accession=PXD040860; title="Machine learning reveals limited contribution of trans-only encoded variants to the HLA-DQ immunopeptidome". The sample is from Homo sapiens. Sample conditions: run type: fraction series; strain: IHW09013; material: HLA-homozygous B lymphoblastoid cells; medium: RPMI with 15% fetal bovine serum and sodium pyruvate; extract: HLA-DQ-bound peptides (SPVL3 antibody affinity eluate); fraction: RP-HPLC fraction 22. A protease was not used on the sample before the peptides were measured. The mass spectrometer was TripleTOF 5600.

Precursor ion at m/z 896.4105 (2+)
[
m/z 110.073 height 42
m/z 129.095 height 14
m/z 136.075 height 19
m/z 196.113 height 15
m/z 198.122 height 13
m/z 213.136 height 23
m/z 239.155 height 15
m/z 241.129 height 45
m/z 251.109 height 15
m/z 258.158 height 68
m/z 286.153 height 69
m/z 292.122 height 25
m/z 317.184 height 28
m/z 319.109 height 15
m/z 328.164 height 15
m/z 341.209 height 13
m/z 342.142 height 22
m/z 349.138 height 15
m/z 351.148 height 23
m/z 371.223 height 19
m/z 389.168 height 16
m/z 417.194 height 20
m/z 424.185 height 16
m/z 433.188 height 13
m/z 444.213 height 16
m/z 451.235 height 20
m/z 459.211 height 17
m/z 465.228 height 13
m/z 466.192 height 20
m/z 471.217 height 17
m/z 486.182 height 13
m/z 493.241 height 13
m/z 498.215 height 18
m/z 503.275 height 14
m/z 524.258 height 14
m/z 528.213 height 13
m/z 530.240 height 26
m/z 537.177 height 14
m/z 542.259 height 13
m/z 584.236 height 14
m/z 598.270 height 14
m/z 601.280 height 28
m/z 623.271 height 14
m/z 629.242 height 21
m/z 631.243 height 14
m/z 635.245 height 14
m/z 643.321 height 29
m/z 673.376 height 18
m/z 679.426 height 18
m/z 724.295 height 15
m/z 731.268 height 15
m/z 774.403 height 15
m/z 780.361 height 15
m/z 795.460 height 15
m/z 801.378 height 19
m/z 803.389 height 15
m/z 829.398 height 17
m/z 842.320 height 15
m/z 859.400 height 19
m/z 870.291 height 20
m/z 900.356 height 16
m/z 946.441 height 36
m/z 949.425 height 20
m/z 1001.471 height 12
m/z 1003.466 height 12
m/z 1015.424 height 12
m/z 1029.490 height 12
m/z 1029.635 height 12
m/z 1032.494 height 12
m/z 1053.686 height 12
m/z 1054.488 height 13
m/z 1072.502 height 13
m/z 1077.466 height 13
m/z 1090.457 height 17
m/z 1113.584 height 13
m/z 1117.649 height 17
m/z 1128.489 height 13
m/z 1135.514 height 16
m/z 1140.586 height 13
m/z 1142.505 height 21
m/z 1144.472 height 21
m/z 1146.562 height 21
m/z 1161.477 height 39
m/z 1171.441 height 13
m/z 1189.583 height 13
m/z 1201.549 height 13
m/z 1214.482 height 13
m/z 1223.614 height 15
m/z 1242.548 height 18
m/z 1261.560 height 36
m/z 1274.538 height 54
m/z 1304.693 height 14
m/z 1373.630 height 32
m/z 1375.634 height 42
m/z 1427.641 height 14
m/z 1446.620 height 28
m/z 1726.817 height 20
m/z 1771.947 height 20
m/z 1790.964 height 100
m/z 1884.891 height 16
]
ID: WVMNDEAATHYGAIVD (confidence 0.99)
Modified residues: none; Chemical formula: C79H114N20O26S; Intensity explained: 23%; Protein's organism: Homo sapiens; Observed mass: 1790.806 Da
Ion assignments: 774.40: y7, 946.44: y9, 1146.56: y11, 1261.56: y12, 1375.63: y13, 803.39: y15^2, 286.15: b2, 417.19: b3, 1446.62: b13, 780.36: b14^2, 1128.49: y11-H2O, 629.24: b5-NH3, 900.36: b8-NH3, 258.16: a2, 110.07: imm H, 136.08: imm Y